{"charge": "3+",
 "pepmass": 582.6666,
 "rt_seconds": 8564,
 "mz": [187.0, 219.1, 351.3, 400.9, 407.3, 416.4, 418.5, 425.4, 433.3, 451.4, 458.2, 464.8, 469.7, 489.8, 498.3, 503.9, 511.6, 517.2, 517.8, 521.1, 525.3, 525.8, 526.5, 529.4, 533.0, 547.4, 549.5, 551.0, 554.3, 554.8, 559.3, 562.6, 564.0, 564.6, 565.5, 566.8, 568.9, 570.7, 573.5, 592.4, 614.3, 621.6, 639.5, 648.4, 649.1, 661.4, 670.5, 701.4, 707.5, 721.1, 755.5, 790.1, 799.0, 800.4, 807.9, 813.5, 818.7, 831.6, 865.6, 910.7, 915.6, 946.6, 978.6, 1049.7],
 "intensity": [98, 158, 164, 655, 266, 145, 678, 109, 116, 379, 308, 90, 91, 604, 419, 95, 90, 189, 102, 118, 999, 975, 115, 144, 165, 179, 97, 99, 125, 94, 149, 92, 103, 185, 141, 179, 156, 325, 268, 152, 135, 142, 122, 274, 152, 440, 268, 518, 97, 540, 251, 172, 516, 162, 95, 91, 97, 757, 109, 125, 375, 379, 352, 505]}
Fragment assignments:
219.1 → y_2
407.3 → y_4
831.6 → y_8
946.6 → y_9
418.5 → b_1
701.4 → b_4
915.6 → b_6
670.5 → b_10++
721.1 → b_11++
661.4 → b_10-H2O++
755.5 → b_12-H2O++
799.0 → b_13-H2O++
Best candidate: (+304.21)-IPADVDPLTITSSL
Match confidence: very high
PTMs: a TMTpro tag on the N-terminus
Monoisotopic mass: 1744.9783 Da
Mass error: -0.2 ppm
Cleavages seen: 7 of 13
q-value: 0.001
From protein: Alpha-crystallin B chain (Cryab, P23927)
Protein's organism: Mus musculus
Observed mass: 1744.978 Da
Residues whose order the peaks leave open: P2-D4, P7-I10, S13-L14

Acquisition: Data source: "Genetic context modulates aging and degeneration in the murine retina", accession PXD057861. The sample comes from Mus musculus. Experimental condition: material: retina; mixed conditions: nine mouse strains at 4, 12 and 18 months, both sexes, plus pooled carrier channel. enzyme=trypsin. Data were collected with CID fragmentation on Orbitrap Eclipse. Fragment masses are of low resolution, good to about 0.5 m/z.